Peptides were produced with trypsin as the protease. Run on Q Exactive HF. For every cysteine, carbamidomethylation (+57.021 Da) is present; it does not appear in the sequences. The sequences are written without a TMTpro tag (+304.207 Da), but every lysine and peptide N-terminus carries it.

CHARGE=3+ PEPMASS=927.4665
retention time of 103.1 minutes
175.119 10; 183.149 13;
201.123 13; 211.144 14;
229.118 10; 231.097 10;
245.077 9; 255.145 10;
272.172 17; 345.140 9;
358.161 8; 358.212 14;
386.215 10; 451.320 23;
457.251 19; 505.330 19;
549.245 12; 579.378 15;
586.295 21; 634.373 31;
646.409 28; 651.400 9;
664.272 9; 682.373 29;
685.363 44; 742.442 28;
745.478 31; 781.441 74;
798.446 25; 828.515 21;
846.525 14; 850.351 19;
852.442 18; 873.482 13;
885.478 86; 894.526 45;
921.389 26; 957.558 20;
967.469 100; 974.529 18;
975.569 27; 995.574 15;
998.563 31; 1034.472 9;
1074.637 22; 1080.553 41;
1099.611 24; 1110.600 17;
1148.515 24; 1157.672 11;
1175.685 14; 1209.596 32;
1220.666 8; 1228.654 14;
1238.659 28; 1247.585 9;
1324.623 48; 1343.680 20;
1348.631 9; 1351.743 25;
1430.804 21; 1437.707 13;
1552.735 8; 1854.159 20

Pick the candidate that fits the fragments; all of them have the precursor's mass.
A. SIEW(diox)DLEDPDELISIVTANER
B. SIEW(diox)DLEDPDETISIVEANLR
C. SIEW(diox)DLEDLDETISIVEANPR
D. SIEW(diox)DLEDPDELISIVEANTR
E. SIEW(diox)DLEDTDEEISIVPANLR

Answer C: SIEW(diox)DLEDLDETISIVEANPR.

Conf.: 90%
Fragment assignments:
- 175.119: y1
- 201.123: int IS
- 229.118: int DL
- 231.097: int ET
- 245.077: int ED
- 255.145: y2-NH3
- 272.172: y2
- 358.161: int DLE
- 386.215: y3
- 457.251: y4
- 505.330: b2
- 586.295: y5
- 634.373: b3
- 685.363: y6
- 798.446: y7
- 852.442: b4
- 885.478: y8
- 967.469: b5
- 998.563: y9
- 1080.553: b6
- 1099.611: y10
- 1209.596: b7
- 1228.654: y11
- 1324.623: b8
- 1343.680: y12
- 1437.707: b9
- 1552.735: b10